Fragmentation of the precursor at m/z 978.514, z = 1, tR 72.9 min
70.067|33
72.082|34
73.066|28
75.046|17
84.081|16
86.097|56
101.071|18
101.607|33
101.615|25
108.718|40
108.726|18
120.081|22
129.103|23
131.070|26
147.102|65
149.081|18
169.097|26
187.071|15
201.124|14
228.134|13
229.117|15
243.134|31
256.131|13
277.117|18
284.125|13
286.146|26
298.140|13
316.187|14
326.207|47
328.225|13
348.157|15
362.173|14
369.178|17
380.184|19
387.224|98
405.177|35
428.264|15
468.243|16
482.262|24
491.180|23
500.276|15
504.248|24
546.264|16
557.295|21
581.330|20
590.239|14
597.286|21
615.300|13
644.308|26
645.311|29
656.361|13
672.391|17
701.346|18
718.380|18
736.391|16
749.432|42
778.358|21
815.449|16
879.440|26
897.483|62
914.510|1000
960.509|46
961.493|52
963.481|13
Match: LEVGTVM[+15.9949]TL [probable, 90%]
Modifications: oxidation on M7
Molecular formula: C42H75N9O15S
Monoisotopic mass: 977.5103 Da
Backbone bonds with an ion: 3 of 8
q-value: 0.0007
Taxon: Homo sapiens
Order not shown by the fragments: L1-E2, V3-T5, M7-L9
Annotation:
72.082: imm(V)
86.097: imm(L/I)
243.134: b2
316.187: y3-CH4SO
362.173: y3-H2O
380.184: y3
482.262: b5-H2O
500.276: b5
581.330: b6-H2O
672.391: y7-CH4SO
718.380: y7-H2O
736.391: y7
960.509: parent-H2O
961.493: parent-NH3

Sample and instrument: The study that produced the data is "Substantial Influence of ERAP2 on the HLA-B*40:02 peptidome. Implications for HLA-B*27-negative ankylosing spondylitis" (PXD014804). The material is from Homo sapiens. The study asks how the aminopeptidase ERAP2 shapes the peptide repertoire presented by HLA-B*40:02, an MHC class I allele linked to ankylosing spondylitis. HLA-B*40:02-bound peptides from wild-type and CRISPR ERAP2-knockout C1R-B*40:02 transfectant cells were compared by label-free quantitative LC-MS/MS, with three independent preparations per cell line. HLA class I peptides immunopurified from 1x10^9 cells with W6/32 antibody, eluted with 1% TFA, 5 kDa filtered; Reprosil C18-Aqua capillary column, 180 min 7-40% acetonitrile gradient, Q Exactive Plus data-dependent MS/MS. Conditions of this sample: strain: HMy2.C1R transfected with HLA-B*40:02; material: B lymphoblastoid cells; extract: HLA class I-bound peptides (W6/32 immunoaffinity, acid elution). Protease: none. Note that fragmentation was by HCD.